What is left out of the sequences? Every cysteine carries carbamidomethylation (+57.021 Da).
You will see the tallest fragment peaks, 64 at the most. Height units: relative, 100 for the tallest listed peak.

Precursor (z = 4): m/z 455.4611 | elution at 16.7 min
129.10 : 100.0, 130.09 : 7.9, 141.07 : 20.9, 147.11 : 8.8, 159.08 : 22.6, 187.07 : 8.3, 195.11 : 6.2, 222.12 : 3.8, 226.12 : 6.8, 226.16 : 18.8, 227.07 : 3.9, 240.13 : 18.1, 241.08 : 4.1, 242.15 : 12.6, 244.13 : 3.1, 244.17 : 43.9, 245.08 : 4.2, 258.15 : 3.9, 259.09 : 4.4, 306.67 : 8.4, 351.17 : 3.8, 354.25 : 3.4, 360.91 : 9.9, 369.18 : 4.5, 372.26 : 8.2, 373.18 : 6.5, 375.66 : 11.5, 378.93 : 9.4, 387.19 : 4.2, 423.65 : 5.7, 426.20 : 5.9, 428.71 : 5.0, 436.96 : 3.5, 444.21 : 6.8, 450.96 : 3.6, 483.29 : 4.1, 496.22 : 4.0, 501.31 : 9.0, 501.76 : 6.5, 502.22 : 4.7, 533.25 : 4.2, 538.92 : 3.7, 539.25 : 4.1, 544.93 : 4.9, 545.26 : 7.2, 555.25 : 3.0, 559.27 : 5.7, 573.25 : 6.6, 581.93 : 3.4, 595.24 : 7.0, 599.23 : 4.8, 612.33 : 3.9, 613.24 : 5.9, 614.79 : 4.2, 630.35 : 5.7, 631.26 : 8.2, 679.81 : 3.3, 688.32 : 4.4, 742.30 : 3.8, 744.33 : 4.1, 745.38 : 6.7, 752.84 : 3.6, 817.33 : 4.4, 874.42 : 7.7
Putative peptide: GEKEEEDKEDEEKPK 99%
PTMs: none; Molecular formula: C74H119N19O34; Theoretical neutral mass: 1817.8167 Da; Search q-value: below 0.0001; Taxon: Mus musculus; Measured neutral mass: 1817.815 Da
Fragment assignments: 129.10: y1-H2O, 130.09: y1-NH3, 147.11: y1, 159.08: a2, 187.07: b2, 226.16: y2-H2O, 227.07: internal-ED-H2O, 240.13: internal-EK-H2O, 241.08: internal-EE-H2O, 242.15: y4-H2O++, 244.13: internal-DK, 244.17: y2, 245.08: internal-ED, 258.15: internal-EK, 259.09: internal-EE, 306.67: y5-H2O++, 354.25: y3-H2O, 369.18: internal-EKE-H2O, 372.26: y3, 373.18: y6++, 387.19: internal-EKE, 426.20: b4-H2O, 428.71: y7-H2O++, 444.21: b4, 450.96: precursor-H2O++++, 483.29: y4-H2O, 501.31: y4, 501.76: y8++, 502.22: y12+++, 544.93: y13+++, 545.26: a5, 555.25: b5-H2O, 559.27: y9++, 573.25: b5, 595.24: b10++, 612.33: y5-H2O, 614.79: y10-H2O++, 630.35: y5, 679.81: y11-NH3++, 688.32: y11++, 744.33: y12-NH3++, 745.38: y6, 752.84: y12++, 817.33: b7, 874.42: y7

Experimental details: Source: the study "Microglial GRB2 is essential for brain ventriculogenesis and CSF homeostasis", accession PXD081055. The sample is from Mus musculus. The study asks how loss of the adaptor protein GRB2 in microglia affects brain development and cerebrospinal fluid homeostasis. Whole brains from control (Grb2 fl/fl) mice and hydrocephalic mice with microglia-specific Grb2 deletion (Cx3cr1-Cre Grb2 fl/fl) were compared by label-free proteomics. Recorded for this sample: material: whole brain; genotype: microglia-specific Grb2 knockout (Cx3cr1-Cre Grb2 fl/fl); health: hydrocephalus. enzyme=trypsin. Run on Q Exactive Plus, fragmented with HCD.